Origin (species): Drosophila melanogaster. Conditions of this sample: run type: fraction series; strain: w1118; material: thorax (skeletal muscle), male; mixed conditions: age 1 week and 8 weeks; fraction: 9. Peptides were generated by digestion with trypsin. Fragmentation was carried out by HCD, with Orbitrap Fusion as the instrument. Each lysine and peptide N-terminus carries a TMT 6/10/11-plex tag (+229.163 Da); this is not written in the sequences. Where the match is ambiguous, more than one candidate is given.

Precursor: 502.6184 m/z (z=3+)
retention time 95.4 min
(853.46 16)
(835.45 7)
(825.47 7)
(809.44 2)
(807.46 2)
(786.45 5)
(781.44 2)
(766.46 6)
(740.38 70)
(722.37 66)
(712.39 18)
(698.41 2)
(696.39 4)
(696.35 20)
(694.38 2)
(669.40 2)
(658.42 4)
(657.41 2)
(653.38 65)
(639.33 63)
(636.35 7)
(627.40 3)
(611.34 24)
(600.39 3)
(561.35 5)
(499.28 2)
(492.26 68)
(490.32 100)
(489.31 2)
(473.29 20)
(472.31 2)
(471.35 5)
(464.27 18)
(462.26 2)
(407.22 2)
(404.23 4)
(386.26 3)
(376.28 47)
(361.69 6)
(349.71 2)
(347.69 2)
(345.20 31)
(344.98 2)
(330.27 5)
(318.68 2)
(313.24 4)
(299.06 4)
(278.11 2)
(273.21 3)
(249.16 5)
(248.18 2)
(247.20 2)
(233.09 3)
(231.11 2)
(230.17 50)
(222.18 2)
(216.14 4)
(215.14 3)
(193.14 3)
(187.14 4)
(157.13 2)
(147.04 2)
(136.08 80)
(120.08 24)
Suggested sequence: DFFTLYNK
Confidence: confident
Other contenders: none close
Calculated mass: 1504.8332 Da
Backbone bonds with an ion: 7 of 7
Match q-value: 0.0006
Protein match: Mitochondrial import inner membrane translocase subunit Tim10B (Tim9b, Q9Y0V3)
Residues: 10-17
Organism: Drosophila melanogaster
Identified fragments:
* 120.08 = F immonium
* 136.08 = Y immonium
* 187.14 = int TL-CO
* 215.14 = int TL
* 230.17 = tag ion
* 278.11 = int YN
* 318.68 = y3-NH3²⁺
* 345.20 = b1
* 376.28 = y1
* 464.27 = a2
* 472.31 = y2-H2O
* 473.29 = y2-NH3
* 490.32 = y2
* 492.26 = b2
* 499.28 = y6-NH3²⁺
* 611.34 = a3
* 636.35 = y3-NH3
* 639.33 = b3
* 653.38 = y3
* 712.39 = a4
* 722.37 = b4-H2O
* 740.38 = b4
* 766.46 = y4
* 825.47 = a5
* 835.45 = b5-H2O
* 853.46 = b5